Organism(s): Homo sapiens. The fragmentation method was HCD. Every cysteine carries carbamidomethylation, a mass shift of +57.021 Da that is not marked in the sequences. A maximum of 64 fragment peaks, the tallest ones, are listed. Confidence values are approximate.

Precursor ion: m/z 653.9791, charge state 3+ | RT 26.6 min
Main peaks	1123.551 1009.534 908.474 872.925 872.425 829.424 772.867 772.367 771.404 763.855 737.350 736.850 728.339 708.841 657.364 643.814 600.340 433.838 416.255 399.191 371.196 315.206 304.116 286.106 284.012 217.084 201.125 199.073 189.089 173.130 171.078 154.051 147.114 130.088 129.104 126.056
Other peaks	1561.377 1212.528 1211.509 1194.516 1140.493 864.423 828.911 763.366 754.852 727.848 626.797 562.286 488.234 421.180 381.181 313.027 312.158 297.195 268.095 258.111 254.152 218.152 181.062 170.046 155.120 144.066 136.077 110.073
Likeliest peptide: SESLAGEYNTHNGPSTPAK, 0.99
Formula: C82H126N24O32 | Precursor error: +9.4 ppm | Intensity explained: 77% | Protein: Protein phosphatase EYA2 (EYA2, O00167) | Species: Homo sapiens | Neutral mass: 1958.915 Da | Order not fixed by the main ion series: S1-E2, G6-E7, N9-T10, P14-S15
Ions assigned:
m/z 147.114: y1
m/z 218.152: y2
m/z 315.206: y3
m/z 416.255: y4
m/z 600.340: y6
m/z 657.364: y7
m/z 771.404: y8
m/z 908.474: y9
m/z 1123.551: y11
m/z 562.286: y11²⁺
m/z 643.814: y12²⁺
m/z 736.850: y14²⁺
m/z 772.367: y15²⁺
m/z 828.911: y16²⁺
m/z 872.425: y17²⁺
m/z 217.084: b2
m/z 304.116: b3
m/z 488.234: b5
m/z 129.104: y1-H2O
m/z 130.088: y1-NH3
m/z 201.125: y2-NH3
m/z 297.195: y3-H2O
m/z 727.848: y14-H2O²⁺
m/z 728.339: y14-NH3²⁺
m/z 763.366: y15-H2O²⁺
m/z 763.855: y15-NH3²⁺
m/z 199.073: b2-H2O
m/z 286.106: b3-H2O
m/z 399.191: b4-H2O
m/z 189.089: a2
m/z 258.111: int. AGE
m/z 371.196: int. LAGE
m/z 110.073: immonium H
m/z 136.077: immonium Y
m/z 737.350: y14²⁺ 13C
m/z 772.867: y15²⁺ 13C
m/z 872.925: y17²⁺ 13C